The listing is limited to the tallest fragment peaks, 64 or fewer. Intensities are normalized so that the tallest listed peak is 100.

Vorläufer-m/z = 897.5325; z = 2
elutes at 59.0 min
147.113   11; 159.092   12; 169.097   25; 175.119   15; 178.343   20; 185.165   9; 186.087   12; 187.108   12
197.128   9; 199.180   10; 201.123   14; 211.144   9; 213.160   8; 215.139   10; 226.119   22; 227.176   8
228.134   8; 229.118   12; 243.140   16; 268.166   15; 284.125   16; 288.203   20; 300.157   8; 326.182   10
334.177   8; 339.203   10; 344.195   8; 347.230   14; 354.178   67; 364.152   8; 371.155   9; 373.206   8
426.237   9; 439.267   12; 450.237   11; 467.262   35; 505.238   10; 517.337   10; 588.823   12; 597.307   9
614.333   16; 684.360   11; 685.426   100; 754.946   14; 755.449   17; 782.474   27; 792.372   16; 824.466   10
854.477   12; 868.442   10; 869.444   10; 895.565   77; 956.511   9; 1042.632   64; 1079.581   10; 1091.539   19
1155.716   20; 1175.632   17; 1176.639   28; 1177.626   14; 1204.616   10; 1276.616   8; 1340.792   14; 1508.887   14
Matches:
* VSVPAGQIFPIPAGISLK, probability 0.99
PTMs: none; Chemical formula: C85H140N20O22; Bonds covered: 10 of 17; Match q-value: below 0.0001; Residues the ladder does not order: V1-S2, P4-A5, G6-Q7, P10-I11, P12-A13, G14-I15, S16-L17
Ion assignments:
  147.113 y1+
  169.097 b2-H2O+
  187.108 b2+
  226.119 internal PAG
  268.166 b3-H2O+
  339.203 internal IPAG
  347.230 y3+
  354.178 internal PAGQ
  426.237 internal PAGIS
  467.262 internal PAGQI
  517.337 y5+
  614.333 internal PAGQIF
  685.426 y7+
  754.946 y15++
  755.449 y15++ isotope
  895.565 y9+
  1042.632 y10+
  1155.716 y11+
  1340.792 y13+
  1508.887 y15+

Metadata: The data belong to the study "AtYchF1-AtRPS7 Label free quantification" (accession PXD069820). Sample organism: Arabidopsis thaliana. Sample conditions: material: whole seedlings; time: 11 days old. The peptides result from digestion with trypsin. Instrument: Orbitrap Fusion Lumos; fragmentation: HCD.